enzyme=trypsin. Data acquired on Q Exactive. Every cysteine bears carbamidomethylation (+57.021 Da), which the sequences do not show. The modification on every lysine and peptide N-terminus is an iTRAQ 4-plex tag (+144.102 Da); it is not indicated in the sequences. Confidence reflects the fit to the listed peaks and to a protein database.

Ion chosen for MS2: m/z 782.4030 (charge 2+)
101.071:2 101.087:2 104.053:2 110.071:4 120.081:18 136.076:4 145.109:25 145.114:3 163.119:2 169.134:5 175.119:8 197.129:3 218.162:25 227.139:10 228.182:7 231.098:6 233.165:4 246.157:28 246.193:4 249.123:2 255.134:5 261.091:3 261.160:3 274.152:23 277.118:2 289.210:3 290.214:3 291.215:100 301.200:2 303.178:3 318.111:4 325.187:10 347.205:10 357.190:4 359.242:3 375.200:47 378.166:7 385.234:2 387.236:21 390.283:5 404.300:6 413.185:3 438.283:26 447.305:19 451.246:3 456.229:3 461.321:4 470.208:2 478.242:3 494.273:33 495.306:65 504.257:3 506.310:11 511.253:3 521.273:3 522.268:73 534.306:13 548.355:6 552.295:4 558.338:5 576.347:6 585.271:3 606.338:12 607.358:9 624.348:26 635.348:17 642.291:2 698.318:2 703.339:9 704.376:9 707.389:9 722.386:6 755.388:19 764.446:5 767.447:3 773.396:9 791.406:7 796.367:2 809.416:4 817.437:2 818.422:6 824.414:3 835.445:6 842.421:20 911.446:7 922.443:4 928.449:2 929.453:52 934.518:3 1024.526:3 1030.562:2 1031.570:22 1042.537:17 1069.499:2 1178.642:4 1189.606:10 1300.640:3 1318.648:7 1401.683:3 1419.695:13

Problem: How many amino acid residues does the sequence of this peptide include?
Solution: Peptide length = 11 residues.

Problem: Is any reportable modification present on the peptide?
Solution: No.

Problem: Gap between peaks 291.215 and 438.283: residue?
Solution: A gap of 147.068 fits phenylalanine (F), residue mass 147.068.

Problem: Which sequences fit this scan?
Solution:
  TEFISSMEGFK: 99%

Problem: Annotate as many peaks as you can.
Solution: y1 at 291.215, y2 at 438.283, y3 at 495.306, y4 at 624.348, y5 at 755.388, y6 at 842.421, y7 at 929.453, y8 at 1042.537, y9 at 1189.606, y10 at 1318.648, b1 at 246.157, b2 at 375.200, b3 at 522.268, b4 at 635.348, b5 at 722.386, b6 at 809.416, b8 at 1069.499, y4-H2O at 606.338, y6-H2O at 824.414, y7-H2O at 911.446, y7-H2O²⁺ at 456.229, y8-H2O at 1024.526, y10-H2O at 1300.640, b2-H2O at 357.190, b3-H2O at 504.257, b5-H2O at 704.376, b6-H2O at 791.406, b7-H2O at 922.443, a1 at 218.162, a2 at 347.205, a3 at 494.273, a4 at 607.358, p-H2O²⁺ at 773.396, int FI-CO at 233.165, int EF-CO at 249.123, int ME at 261.091, int FI at 261.160, int EF at 277.118, int MEG at 318.111, imm M at 104.053, imm F at 120.081, tag ion at 145.109

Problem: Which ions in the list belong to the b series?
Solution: b1, b2, b3, b4, b5, b6 and b8.